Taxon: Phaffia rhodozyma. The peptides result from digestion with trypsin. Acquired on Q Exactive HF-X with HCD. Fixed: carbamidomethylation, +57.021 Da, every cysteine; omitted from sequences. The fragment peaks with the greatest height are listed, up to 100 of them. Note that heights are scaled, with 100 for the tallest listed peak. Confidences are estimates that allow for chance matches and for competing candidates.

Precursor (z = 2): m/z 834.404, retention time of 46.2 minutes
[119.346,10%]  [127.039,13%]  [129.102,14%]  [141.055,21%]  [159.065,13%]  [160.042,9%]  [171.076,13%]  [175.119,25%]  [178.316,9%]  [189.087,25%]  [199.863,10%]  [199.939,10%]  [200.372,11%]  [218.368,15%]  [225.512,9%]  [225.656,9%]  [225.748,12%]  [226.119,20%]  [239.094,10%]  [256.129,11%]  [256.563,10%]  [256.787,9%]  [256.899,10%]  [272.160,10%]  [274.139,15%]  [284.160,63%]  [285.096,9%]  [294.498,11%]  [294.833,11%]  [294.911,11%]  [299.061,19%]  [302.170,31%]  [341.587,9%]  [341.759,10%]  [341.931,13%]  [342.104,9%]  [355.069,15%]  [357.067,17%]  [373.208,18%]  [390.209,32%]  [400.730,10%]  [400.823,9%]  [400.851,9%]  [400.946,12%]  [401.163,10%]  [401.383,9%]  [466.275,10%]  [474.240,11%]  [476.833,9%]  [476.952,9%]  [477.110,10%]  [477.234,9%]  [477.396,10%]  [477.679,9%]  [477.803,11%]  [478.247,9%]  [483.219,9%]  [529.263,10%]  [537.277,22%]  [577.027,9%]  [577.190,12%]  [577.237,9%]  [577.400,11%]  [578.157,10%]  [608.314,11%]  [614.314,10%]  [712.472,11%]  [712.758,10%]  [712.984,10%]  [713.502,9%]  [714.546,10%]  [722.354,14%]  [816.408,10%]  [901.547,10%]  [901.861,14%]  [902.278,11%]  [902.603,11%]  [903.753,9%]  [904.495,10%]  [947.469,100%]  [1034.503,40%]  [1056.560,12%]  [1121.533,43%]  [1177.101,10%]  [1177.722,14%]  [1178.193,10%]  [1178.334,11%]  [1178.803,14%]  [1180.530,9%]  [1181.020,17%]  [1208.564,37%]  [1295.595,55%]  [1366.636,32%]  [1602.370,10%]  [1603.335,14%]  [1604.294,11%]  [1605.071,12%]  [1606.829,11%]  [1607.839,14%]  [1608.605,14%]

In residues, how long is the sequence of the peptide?
Residues: 16.

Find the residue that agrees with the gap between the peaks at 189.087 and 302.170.
Taking the difference yields 113.083, in agreement with leucine or isoleucine (L/I), residue mass 113.084.

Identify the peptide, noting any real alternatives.
TSIASSSSPQNAFSQR, confident, 99%

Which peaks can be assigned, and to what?
  947.47 y8
  284.16 b3-H2O
  1295.60 y12
  1121.53 y10
  1034.50 y9
  1208.56 y11
  1366.64 y13
  390.21 y3
  302.17 b3
  189.09 b2
  175.12 y1
  537.28 y4
  373.21 b4
  722.35 y6
  171.08 b2-H2O
  474.24 y8(2+)
  608.31 y5
  272.16 internal-SIA
  529.26 b6-H2O

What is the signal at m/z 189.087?
Peak m/z 189.087 -> b2: the first 2 residues (TS), charge 1+.

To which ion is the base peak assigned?
For m/z 947.469, the assignment is y8: the last 8 residues (PQNAFSQR), charge 1+.

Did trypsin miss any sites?
No missed cleavages.